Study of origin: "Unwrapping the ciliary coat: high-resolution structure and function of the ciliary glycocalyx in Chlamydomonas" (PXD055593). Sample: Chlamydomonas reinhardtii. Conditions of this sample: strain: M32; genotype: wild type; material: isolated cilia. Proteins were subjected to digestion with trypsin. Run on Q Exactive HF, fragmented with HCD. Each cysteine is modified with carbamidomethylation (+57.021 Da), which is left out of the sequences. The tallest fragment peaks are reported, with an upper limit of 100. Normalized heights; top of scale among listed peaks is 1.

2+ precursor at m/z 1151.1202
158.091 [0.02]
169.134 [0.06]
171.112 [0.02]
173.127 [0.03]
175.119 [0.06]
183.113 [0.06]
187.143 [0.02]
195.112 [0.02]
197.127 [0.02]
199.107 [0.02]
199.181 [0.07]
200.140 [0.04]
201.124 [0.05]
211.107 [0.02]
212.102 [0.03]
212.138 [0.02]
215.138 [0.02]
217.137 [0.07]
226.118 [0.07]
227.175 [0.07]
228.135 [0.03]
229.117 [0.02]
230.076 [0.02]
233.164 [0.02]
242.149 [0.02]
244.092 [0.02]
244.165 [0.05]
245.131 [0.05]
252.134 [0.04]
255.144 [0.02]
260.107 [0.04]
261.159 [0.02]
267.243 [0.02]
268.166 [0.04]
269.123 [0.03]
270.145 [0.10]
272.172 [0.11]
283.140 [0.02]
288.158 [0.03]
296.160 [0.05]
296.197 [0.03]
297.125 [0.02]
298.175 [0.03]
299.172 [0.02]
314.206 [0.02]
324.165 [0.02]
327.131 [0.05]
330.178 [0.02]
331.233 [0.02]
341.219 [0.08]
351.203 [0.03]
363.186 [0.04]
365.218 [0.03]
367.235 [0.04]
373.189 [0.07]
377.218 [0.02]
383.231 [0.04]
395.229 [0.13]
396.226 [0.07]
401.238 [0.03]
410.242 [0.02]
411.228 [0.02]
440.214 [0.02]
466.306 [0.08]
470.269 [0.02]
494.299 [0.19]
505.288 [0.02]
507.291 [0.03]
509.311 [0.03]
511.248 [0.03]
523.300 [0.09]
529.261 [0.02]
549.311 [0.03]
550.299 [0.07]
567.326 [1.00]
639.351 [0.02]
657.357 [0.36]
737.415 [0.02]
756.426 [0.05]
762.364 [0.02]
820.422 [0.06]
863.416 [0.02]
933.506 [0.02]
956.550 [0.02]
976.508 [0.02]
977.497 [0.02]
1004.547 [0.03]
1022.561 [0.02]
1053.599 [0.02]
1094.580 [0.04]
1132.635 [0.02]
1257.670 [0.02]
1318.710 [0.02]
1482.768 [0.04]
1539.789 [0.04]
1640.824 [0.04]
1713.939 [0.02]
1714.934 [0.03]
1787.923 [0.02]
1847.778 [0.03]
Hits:
  LLSSLFTGPQYGLLEDPPTPR, probability 99%
PTMs: none; Elemental formula: C106H165N25O32; Monoisotopic mass: 2300.2052 Da; Protein match: adenylate kinase (CHLRE_12g519950v5, A0A2K3D425); Order not shown by the fragments: P9-Q10, G12-D16, P18-T19
Fragment assignments: y1+ +R (175.119), y2+ +P (272.172), y4+ +PT (470.269), y5+ +P (567.326), y10+ (1094.580), y11+ +Y (1257.670), y13+ +PQ (1482.768), y14+ +G (1539.789), y15+ +T (1640.824), y16+ +F (1787.923), b2+ +LL (227.175), b3+ +S (314.206), b4+ +S (401.238), y1-NH3+ (158.091), y2-NH3+ (255.144), y5-H2O+ (549.311), y5-NH3+ (550.299), b3-H2O+ (296.197), b4-H2O+ (383.231), a2+ (199.181), internal LSS-H2O (270.145), internal GPQ (283.140), internal LSS (288.158), internal PPT (296.160)